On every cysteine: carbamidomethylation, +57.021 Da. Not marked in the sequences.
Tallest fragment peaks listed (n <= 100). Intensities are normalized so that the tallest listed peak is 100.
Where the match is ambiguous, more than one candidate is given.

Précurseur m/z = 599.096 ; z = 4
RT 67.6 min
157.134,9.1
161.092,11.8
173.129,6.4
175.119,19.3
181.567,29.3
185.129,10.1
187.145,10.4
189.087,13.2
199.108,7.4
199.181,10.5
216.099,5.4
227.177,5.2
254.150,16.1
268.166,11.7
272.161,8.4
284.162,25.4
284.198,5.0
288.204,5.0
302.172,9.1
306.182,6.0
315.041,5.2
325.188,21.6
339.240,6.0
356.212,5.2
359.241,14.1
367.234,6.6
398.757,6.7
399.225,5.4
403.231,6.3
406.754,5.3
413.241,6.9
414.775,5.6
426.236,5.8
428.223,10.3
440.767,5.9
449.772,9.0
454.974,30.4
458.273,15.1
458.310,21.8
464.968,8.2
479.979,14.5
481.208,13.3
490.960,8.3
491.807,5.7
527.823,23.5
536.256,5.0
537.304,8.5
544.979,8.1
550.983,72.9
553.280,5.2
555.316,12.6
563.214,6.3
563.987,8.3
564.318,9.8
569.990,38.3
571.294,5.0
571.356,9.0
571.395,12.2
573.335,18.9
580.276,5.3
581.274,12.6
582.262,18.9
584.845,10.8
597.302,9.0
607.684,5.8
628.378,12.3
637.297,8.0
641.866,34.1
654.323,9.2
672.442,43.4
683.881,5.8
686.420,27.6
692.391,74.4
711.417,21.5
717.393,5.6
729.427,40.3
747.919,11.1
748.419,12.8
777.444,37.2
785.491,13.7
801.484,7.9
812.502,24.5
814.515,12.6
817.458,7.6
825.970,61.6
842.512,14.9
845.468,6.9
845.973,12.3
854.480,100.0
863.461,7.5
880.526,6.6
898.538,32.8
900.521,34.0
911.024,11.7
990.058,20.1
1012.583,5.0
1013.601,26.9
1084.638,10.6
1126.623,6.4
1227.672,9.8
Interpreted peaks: no assignments
Top hit: no peptide assigned

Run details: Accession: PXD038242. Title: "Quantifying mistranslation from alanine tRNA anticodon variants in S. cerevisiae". Sample source (organism): Saccharomyces cerevisiae. Sample details: material: cells; medium: medium lacking leucine and uracil. Enzyme: trypsin. Instrument = Orbitrap Eclipse; fragmentation = HCD.